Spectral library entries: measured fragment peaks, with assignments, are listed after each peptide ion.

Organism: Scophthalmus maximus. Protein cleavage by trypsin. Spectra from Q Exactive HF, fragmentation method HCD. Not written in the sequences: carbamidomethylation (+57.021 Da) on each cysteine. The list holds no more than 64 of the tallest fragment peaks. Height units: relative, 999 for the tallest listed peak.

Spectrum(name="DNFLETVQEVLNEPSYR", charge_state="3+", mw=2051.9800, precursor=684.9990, mz=[110.072, 120.081, 136.076, 147.114, 155.413, 173.129, 175.120, 183.114, 185.056, 185.165, 201.124, 202.082, 204.309, 212.067, 213.051, 213.087, 215.138, 225.959, 225.982, 226.081, 228.134, 230.077, 244.092, 258.110, 261.638, 282.399, 338.182, 340.150, 357.177, 377.145, 425.220, 445.207, 446.217, 458.225, 490.232, 505.242, 522.267, 557.298, 569.263, 587.272, 608.806, 619.285, 633.298, 651.308, 689.013, 702.318, 720.323, 747.341, 748.316, 765.352, 776.328, 784.350, 801.371, 819.400, 861.417, 878.438, 947.464, 977.503, 1059.467, 1076.480, 1077.496, 1106.543, 1234.595], intensity=[45, 164, 38, 45, 34, 80, 46, 67, 69, 52, 66, 90, 35, 51, 58, 55, 45, 56, 43, 41, 103, 636, 58, 158, 114, 37, 45, 53, 128, 327, 63, 91, 38, 51, 107, 91, 788, 45, 49, 54, 113, 78, 70, 275, 41, 88, 52, 45, 66, 999, 53, 75, 99, 79, 104, 697, 49, 180, 55, 111, 77, 169, 112], ion=["", "Imm-F", "Imm-Y", "", "", "internal TV-CO", "y1", "internal TV-H2O", "", "", "internal TV", "a2", "", "b2-H2O", "b2-NH3", "", "", "", "", "internal NE-H2O", "internal VQ", "b2", "internal NE", "internal QE", "y4²⁺", "", "y2", "", "internal VQE", "b3", "y3", "", "", "internal ETVQ", "b4", "y4-NH3", "y4", "", "", "", "y10-H2O²⁺", "", "y5-H2O", "y5", "", "b6-H2O", "b6", "y6-H2O", "y6-NH3", "y6", "", "", "b7-H2O", "b7", "y7-NH3", "y7", "b8", "y8", "b9-NH3", "b9", "", "y9", "y10"])
How sure: secure, 99%

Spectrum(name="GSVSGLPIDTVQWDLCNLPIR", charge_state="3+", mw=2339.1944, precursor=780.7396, mz=[110.072, 120.081, 129.102, 136.076, 159.092, 175.119, 183.149, 201.124, 211.145, 226.118, 228.135, 229.118, 313.152, 326.171, 331.162, 366.178, 370.173, 385.256, 399.225, 409.211, 427.219, 455.262, 473.270, 483.257, 498.341, 501.265, 508.272, 526.287, 612.382, 617.855, 618.350, 648.823, 649.334, 654.349, 663.366, 691.391, 691.887, 772.415, 784.415, 784.915, 840.427, 841.453, 885.499, 907.475, 909.461, 911.464, 911.977, 920.472, 927.468, 941.469, 953.513, 955.475, 1000.524, 1015.525, 1186.605, 1234.702, 1235.694, 1297.645, 1314.663, 1413.729, 1455.720, 1514.774, 1629.793, 1630.819], intensity=[147, 233, 135, 153, 451, 377, 278, 157, 150, 291, 129, 98, 106, 387, 120, 115, 146, 999, 100, 153, 216, 152, 226, 511, 147, 216, 181, 140, 324, 169, 299, 211, 138, 369, 101, 95, 125, 673, 270, 414, 119, 246, 498, 106, 100, 124, 173, 406, 107, 106, 126, 285, 800, 100, 951, 131, 153, 163, 663, 148, 139, 101, 178, 190], ion=["", "", "", "", "Imm-W", "y1", "internal LP-CO", "internal TV", "internal LP", "b3-H2O", "internal VQ", "internal ID", "b4-H2O", "internal PID", "b4", "", "b5-H2O", "y3", "", "", "internal PIDT", "", "a6", "b6-H2O", "y4", "b6", "", "internal PIDTV", "y5", "", "", "y10-H2O²⁺", "", "internal PIDTVQ", "", "", "", "y6", "", "", "", "", "y7", "", "b10-H2O", "y15-H2O²⁺", "", "y15²⁺", "b10", "", "", "", "y8", "", "y9", "", "", "y10-NH3", "y10", "y11", "b14", "y12", "y13", ""])
How sure: secure, 99%

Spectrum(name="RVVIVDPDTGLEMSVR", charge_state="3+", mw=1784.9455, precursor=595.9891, mz=[110.071, 120.081, 129.102, 136.076, 143.118, 147.113, 154.098, 171.113, 175.120, 185.093, 201.126, 213.088, 215.139, 225.959, 284.123, 296.128, 314.136, 355.244, 361.220, 397.208, 442.274, 450.241, 468.246, 468.331, 492.263, 494.919, 497.157, 517.789, 543.770, 552.774, 567.401, 567.790, 586.808, 589.967, 621.303, 638.844, 682.427, 714.338, 734.388, 764.407, 791.405, 792.421, 818.411, 892.452, 893.468, 894.496, 1007.484, 1034.573, 1052.582, 1104.551], intensity=[126, 273, 266, 176, 102, 122, 55, 72, 247, 64, 69, 206, 126, 65, 76, 83, 70, 87, 135, 124, 63, 99, 352, 198, 289, 62, 53, 91, 184, 100, 197, 56, 101, 71, 534, 140, 999, 57, 203, 84, 399, 161, 83, 261, 136, 269, 96, 169, 217, 111], ion=["", "b2-NH3²⁺", "", "", "internal GL-CO", "", "", "internal GL", "y1", "internal DP-CO", "", "internal DP", "", "", "", "", "internal PDT", "b3", "y3", "", "", "", "", "b4", "y4", "", "", "b10-H2O²⁺", "y10-H2O²⁺", "y10²⁺", "b5", "", "", "", "y5", "b12-H2O²⁺", "b6", "", "y6", "", "y7", "", "", "y8", "", "b8", "y9", "b10-H2O", "b10", "y10"])
How sure: secure, 99%

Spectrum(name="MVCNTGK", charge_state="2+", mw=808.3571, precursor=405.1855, mz=[110.071, 127.087, 129.102, 130.086, 133.043, 136.076, 147.113, 158.100, 175.090, 186.123, 203.096, 203.121, 205.116, 216.099, 230.060, 231.116, 260.106, 275.080, 287.172, 290.131, 305.142, 305.182, 339.665, 341.675, 373.676, 376.128, 381.185, 391.147, 396.669, 401.213, 402.198, 415.141, 419.225, 433.150, 474.241, 475.195, 544.223, 561.243, 562.230, 579.255, 581.250, 589.241, 609.266, 637.308, 660.312, 678.323, 688.311], intensity=[27, 27, 93, 21, 65, 29, 39, 259, 19, 13, 14, 999, 17, 13, 13, 132, 32, 65, 16, 26, 14, 134, 40, 15, 23, 63, 52, 18, 13, 10, 27, 16, 111, 23, 36, 18, 18, 42, 99, 979, 17, 11, 34, 24, 22, 565, 42], ion=["", "", "y1-H2O", "y1-NH3", "Imm-C(cam)", "", "y1", "", "", "y2-H2O", "", "a2", "", "internal NT", "", "b2", "internal VC", "internal CN", "y3-H2O", "y5²⁺", "", "y3", "y6²⁺", "", "", "internal CNT", "", "b3", "prec-NH3²⁺", "y4-H2O", "y4-NH3", "", "y4", "internal CNTG", "", "internal VCNT", "", "y5-H2O", "y5-NH3", "y5", "", "", "", "", "y6-H2O", "y6", ""])
How sure: secure, 99%